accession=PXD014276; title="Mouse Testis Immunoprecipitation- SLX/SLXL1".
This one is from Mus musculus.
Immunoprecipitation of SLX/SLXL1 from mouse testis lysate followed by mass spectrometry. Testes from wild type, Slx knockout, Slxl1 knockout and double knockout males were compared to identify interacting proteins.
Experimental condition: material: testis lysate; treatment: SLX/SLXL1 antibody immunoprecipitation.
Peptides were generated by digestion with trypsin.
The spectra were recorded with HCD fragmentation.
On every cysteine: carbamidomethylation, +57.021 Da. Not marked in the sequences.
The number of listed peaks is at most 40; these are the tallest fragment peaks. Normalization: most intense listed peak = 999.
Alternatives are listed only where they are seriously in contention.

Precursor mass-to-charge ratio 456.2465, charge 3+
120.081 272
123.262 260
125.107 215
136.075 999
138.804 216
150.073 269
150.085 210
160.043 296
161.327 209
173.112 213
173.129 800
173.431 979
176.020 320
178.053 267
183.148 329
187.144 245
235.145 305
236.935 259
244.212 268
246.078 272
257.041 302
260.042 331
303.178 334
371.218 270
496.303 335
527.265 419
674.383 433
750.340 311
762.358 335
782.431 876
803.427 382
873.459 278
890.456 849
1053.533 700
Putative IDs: {"LTVYSEEELRK": 0.90}
PTMs: none
Chemical formula: C60H99N15O21
Monoisotopic mass: 1365.7140 Da
Share of listed intensity explained: 30%
Protein's organism: Mus musculus
Neutral mass: 1365.718 Da
Stretches of unproven order: L1-V3, E7-K11
Marked peaks:
136.08 → Y immonium
890.46 → y7
1053.53 → y8
674.38 → y5
527.27 → y8++
803.43 → y6
187.14 → a2